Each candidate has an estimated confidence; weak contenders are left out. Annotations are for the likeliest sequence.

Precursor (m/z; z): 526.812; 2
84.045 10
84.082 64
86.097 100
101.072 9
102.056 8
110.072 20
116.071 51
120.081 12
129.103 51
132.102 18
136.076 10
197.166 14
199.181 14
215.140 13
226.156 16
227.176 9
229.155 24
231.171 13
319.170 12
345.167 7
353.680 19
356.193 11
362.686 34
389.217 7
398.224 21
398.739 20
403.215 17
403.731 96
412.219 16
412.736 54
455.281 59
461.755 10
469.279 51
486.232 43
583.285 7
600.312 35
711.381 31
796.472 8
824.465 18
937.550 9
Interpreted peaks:
- Imm-E-H2O, 84.045
- Imm-K-NH3, 84.082
- Imm-L/I, 86.097
- Imm-E, 102.056
- y1, 116.071
- internal LL-CO, 199.181
- internal PK, 226.156
- internal LL, 227.176
- y2, 229.155
- b6++, 356.193
- b7-H2O++, 403.731
- b7++, 412.736
- b8++, 469.279
- b4, 486.232
- b5, 583.285
- b6, 711.381
- a7, 796.472
- b7, 824.465
- b8, 937.550
Best candidate: REAEPKLLP, probability 99%
Mods: none
Molecular formula: C47H81N13O14
Calculated mass: 1051.6026 Da
Bond coverage: 5 of 8
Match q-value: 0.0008
Protein match: E3 ubiquitin-protein ligase TRIM33 (TRIM33, Q9UPN9)
Protein's organism: Homo sapiens
Neutral mass: 1051.609 Da
Order not fixed by the main ion series: R1-E4

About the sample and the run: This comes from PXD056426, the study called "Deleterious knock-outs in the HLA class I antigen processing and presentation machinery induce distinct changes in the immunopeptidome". Species sampled: Homo sapiens. The sample: strain: HAP1; material: cultured cells; extract: HLA class I immunopeptides (W6/32 immunoprecipitation). Data were acquired on peptides that had not been treated with a protease. Peptides were fragmented with HCD and the spectra were recorded on Q Exactive HF.